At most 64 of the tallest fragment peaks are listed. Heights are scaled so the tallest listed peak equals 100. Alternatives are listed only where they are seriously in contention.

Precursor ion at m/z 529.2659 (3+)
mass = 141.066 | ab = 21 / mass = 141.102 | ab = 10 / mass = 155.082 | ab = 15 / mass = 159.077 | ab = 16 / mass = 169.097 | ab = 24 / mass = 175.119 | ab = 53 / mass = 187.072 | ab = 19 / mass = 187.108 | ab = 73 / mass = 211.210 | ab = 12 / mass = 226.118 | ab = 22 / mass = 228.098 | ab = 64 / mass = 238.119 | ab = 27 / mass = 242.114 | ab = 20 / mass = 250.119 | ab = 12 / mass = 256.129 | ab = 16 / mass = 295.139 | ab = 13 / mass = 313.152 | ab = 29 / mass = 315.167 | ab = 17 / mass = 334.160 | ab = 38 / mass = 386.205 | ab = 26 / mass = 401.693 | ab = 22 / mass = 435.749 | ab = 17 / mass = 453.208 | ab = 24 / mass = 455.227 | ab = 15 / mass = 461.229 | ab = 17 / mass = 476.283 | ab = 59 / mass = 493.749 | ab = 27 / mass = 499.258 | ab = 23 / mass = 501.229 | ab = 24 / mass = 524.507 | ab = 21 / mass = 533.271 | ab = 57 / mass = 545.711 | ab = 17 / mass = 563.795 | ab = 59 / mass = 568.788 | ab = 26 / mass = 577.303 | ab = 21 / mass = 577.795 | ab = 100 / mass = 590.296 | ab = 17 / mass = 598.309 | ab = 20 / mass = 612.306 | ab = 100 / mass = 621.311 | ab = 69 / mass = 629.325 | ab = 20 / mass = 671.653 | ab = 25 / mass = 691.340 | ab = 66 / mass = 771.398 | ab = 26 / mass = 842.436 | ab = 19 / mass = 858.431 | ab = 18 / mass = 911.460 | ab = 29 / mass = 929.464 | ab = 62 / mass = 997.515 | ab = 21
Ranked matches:
* ADKADKAAASGPASASAP (99%)
Calculated mass: 1584.7744 Da; Precursor error: +0.9 ppm; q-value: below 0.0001; Protein: Integral membrane protein 2C (Itm2c, Q91VK4); Residues: 15-32; Taxon: Mus musculus; Observed mass: 1584.776 Da; Stretches of unproven order: A1-D2, P12-A13, A15-S16, A17-P18
Fragment assignments:
y2 +AP: 187.108
b2 +AD: 187.072
b3 +K: 315.167
b4 +A: 386.205
b5 +D: 501.229
b6 +K: 629.325
b8 +AA: 771.398
b9 +A: 842.436
b10 +S: 929.464
b11^2+ +G: 493.749
b13^2+ +PA: 577.795
b14^2+ +S: 621.311
y2-H2O: 169.097
y3-H2O: 256.129
b5-H2O^2+: 242.114
b6-NH3: 612.306
b10-H2O: 911.460
b12-H2O^2+: 533.271
b13-H2O^2+: 568.788
b16-H2O^2+: 691.340
a2: 159.077
internal GP: 155.082
internal GPA: 226.118
internal ASGP: 313.152

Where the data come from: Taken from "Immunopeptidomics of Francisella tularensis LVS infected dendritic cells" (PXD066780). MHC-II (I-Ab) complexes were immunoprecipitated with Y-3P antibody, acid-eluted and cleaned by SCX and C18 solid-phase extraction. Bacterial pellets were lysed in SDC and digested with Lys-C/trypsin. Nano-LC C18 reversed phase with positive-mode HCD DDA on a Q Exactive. The peptides were not produced by a protease digestion step. Instrument = Q Exactive.